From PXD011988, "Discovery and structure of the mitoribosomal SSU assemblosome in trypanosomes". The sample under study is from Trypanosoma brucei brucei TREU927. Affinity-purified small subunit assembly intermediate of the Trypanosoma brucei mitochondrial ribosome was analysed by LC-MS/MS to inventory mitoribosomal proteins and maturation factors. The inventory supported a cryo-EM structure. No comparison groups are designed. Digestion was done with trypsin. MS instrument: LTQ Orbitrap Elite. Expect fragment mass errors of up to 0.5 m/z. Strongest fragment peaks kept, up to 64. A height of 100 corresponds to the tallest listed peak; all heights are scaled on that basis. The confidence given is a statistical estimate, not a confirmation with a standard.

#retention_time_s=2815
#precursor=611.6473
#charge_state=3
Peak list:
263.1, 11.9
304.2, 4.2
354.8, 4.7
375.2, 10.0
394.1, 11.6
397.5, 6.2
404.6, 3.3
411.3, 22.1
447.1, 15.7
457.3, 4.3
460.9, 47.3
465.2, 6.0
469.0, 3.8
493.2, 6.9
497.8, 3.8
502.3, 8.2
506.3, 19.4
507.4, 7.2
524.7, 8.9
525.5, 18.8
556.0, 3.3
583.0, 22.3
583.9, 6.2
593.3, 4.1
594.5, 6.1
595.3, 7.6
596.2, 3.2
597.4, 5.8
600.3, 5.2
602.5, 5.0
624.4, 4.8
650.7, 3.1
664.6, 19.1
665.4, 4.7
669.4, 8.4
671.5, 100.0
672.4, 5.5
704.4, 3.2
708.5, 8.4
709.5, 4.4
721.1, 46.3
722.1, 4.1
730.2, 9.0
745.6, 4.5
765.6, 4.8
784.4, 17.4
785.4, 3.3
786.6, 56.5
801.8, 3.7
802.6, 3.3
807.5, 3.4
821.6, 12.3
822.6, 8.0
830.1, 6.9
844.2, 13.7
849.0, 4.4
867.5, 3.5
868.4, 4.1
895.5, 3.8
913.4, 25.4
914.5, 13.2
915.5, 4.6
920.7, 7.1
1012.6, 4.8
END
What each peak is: 304.2 is y2 | 375.2 is y3 | 506.3 is y4 | 669.4 is y5 | 784.4 is y6 | 913.4 is y7 | 457.3 is y7++ | 1012.6 is y8 | 704.4 is y12++ | 867.5 is y15++ | 708.5 is b7 | 354.8 is b7++ | 821.6 is b8 | 411.3 is b8++ | 920.7 is b9 | 460.9 is b9++ | 525.5 is b10++ | 583.0 is b11++ | 664.6 is b12++ | 730.2 is b13++ | 765.6 is b14++ | 895.5 is y7-H2O | 721.1 is b13-H2O++ | 507.4 is y4 13C | 709.5 is b7 13C | 785.4 is y6 13C | 822.6 is b8 13C | 914.5 is y7 13C
Proposed peptide: VGIRPGQLVEDYMAER - 99%
PTMs: none
Calculated monoisotopic mass: 1831.9251 Da
Precursor mass error: -2.7 ppm
Matched intensity: 50%
Backbone bonds with an ion: 10 of 15
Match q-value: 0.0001
Source protein: NADH dehydrogenase [ubiquinone] 1 alpha subcomplex assembly factor 3 (Tb11.01.1500, Q383V4)
Location: 64-79
Protein's organism: Trypanosoma brucei
Order not fixed by the main ion series: G2-R4, P5-Q7, E15-R16